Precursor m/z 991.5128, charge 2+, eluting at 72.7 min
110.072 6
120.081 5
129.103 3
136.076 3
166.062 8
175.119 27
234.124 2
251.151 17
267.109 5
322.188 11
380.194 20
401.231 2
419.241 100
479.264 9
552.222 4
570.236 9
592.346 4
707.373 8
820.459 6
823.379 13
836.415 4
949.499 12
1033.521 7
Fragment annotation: 175.119 y1 +R; 322.188 y2 +F; 419.241 y3 +P; 570.236 y4 +C[+47.9847]; 823.379 y7 +GPV; 1033.521 y9 +PL; 251.151 b2 +IH; 380.194 b3 +E; 479.264 b4 +V; 592.346 b5 +L; 707.373 b6 +D; 820.459 b7 +L; 949.499 b8 +E; 401.231 y3-H2O; 552.222 y4-H2O; 267.109 int(HE); 110.072 H immonium; 120.081 F immonium
Likeliest peptide: IHEVLDLEPLGPVC[+47.9847]PFR (confidence 90%)
Modifications: trioxidation on C14
Elemental formula: C89H140N22O27S
Explained intensity: 93%
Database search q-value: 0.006

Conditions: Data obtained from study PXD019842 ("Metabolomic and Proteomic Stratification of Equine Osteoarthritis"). organism=Equus caballus. Conditions of this sample: material: synovial fluid; extract: ProteoMiner depleted. Peptides were produced with trypsin as the protease. MS/MS acquired on Q Exactive.